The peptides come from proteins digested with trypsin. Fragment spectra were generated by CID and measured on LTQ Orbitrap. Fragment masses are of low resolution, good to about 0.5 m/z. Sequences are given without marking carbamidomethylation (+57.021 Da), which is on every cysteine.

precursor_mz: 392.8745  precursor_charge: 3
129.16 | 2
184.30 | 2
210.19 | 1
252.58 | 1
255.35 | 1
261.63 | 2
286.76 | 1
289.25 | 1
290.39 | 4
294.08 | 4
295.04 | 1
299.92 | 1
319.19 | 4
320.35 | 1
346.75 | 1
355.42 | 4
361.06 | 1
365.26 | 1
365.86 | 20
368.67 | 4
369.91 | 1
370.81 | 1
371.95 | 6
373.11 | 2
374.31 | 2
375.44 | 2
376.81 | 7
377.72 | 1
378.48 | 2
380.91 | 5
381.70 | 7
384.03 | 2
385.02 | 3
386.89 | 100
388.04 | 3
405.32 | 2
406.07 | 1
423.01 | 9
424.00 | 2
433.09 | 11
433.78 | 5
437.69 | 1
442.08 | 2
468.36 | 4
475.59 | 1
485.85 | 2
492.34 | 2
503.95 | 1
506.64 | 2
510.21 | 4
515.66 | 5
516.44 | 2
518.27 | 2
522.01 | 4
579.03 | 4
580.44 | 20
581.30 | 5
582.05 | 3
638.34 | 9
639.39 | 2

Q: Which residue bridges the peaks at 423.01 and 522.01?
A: Observed 99.00, residue mass 99.07, matched to valine (V).

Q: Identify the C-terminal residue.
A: It is lysine (K).

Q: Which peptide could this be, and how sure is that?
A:
* QLREAGVEM[Oxidation]K, probability 99%

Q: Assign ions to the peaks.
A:
294.08 y2
423.01 y3
522.01 y4
579.03 y5
468.36 y8++
433.09 b8-H2O++
386.89 prec-H2O+++
424.00 y3 isotope